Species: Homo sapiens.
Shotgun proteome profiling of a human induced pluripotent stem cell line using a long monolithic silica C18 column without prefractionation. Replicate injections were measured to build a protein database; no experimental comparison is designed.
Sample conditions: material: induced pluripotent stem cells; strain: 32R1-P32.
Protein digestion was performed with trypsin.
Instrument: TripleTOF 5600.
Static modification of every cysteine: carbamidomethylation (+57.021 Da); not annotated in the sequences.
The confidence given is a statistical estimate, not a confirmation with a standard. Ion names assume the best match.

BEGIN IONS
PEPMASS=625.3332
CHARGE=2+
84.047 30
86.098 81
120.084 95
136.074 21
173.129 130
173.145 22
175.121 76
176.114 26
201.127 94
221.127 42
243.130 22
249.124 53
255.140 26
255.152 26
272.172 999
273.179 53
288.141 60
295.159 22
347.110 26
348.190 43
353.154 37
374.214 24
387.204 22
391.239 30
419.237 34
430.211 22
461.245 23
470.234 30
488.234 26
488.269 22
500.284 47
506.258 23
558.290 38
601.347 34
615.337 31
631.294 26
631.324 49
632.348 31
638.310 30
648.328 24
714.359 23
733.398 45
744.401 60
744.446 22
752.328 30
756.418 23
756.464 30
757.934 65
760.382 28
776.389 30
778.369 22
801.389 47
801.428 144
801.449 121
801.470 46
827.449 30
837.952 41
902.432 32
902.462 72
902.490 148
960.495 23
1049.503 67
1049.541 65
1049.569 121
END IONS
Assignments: 86.10: immonium L/I, 173.13: a2, 175.12: y1, 201.13: b2, 221.13: int(FT-28), 249.12: int(FT), 255.14: y2-17, 272.17: y2, 348.19: b3, 387.20: y3, 500.28: y4, 506.26: b5, 631.32: y5, 744.40: y6, 801.43: y7, 902.49: y8, 960.50: b9-18, 1049.54: y9
Interpretation: SIFTGLMIDPR
Certainty: 0.99
Not ruled out: -
Chemical formula: C56H92N14O16S
Calculated mass: 1248.6536 Da
Intensity explained: 55%
Bonds covered: 9 of 10
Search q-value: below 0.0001
Source protein: WD repeat-containing protein 75 (WDR75, Q8IWA0)
Precursor neutral mass: 1248.652 Da
Order not fixed by the main ion series: S1-I2